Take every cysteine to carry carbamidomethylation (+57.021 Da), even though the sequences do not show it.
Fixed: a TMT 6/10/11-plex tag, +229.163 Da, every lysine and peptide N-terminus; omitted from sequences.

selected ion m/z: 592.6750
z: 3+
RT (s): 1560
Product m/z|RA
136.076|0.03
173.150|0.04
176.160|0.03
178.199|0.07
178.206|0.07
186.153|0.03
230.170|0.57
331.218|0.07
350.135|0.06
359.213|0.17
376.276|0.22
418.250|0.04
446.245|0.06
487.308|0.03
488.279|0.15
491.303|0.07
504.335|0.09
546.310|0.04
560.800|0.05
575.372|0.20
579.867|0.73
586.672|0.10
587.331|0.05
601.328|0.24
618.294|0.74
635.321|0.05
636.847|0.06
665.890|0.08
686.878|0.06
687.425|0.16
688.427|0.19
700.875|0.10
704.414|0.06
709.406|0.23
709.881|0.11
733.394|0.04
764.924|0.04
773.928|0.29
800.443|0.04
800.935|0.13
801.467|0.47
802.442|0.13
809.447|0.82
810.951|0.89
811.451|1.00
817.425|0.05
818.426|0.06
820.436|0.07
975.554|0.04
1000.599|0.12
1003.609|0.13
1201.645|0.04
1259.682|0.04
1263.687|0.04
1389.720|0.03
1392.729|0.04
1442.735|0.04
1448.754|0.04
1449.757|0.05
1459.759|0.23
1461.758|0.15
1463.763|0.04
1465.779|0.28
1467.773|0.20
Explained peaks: 376.276 y1 +K, 504.335 y2 +Q, 575.372 y3 +A, 704.414 y4 +E, 801.467 y5 +P, 579.867 y6^2 +K, 665.890 y8^2 +GD, 709.406 y9^2 +S, 359.213 b1 +E, 446.245 b2 +S, 618.294 b4 +GD, 975.554 b5 +K, 488.279 b5^2, 1201.645 b7 +PE, 601.328 b7^2, 636.847 b8^2 +A, 700.875 b9^2 +Q, 487.308 y2-17, 331.218 a1, 418.250 a2, 586.672 p-18^3, 230.170 cleaved tag
Rank 1: ESGDKPEAQK
Confidence: 0.99
Theoretical neutral mass: 1775.0034 Da
Matched intensity: 42%
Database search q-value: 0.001
Source protein: Hypoxia up-regulated protein 1 (Hyou1, Q9JKR6)
Protein's organism: Mus musculus
Precursor neutral mass: 1775.003 Da
Order taken from the database: G3-D4

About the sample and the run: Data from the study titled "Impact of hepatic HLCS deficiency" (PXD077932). Sample organism: Mus musculus. Recorded for this sample: run type: fraction series; material: liver; genotype: Hlcs floxed; time: 24 h fasted; tmt mix: eGFP-injected control and iCre-injected Hlcs liver knockout; fraction: 16. Enzymatic digestion was performed using trypsin. MS instrument: Orbitrap Fusion Lumos | fragmentation: HCD.